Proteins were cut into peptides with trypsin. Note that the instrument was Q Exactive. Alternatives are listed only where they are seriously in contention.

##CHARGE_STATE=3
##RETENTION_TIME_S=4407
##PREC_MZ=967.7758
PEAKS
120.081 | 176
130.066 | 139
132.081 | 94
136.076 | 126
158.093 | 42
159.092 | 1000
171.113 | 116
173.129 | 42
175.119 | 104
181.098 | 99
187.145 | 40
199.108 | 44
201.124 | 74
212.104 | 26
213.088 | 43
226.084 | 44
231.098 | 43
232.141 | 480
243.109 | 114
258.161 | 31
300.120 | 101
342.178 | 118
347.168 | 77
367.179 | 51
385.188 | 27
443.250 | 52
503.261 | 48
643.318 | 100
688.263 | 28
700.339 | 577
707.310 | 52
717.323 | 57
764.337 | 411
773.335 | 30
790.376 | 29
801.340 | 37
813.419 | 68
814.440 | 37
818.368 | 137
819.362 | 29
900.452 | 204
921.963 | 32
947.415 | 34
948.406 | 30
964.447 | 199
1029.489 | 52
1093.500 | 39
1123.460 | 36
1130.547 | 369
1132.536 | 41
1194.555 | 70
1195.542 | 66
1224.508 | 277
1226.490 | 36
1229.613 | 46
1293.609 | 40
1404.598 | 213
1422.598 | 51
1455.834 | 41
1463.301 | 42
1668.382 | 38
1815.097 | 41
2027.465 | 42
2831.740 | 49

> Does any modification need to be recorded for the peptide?
Yes, the peptide has oxidation on M22.

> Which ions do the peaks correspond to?
immonium W = 159.092 | y8-CH4SO = 700.339 | y2 = 232.141 | y8 = 764.337 | y12-CH4SO = 1130.547 | b11 = 1224.508 | b13-H2O = 1404.598 | y10-CH4SO = 900.452 | y10 = 964.447 | immonium F = 120.081 | b7 = 818.368 | immonium Y = 136.076 | internal NNL = 342.178 | a2 = 171.113 | y1 = 175.119 | y7-CH4SO = 643.318 | b2-H2O = 181.098 | y3 = 347.168 | internal VT = 201.124 | y12 = 1194.555 | y9-CH4SO = 813.419 | internal PDYNNL = 717.323 | y7 = 707.310 | internal PTW-H2O = 367.179 | b13 = 1422.598 | y5 = 503.261 | y13-CH4SO = 1229.613 | b2 = 199.108 | internal PD = 213.088 | internal TE = 231.098 | y1-NH3 = 158.093 | internal VT-CO = 173.129 | y13 = 1293.609 | y11 = 1093.500 | b7-NH3 = 801.340 | b8-H2O = 947.415 | b8-NH3 = 948.406 | a7 = 790.376 | b6-NH3 = 688.263 | internal PTW = 385.188

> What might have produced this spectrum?
TPDYNNLFSGDPTWVTESIGGM(+15.99)GVDGR
How sure: 0.99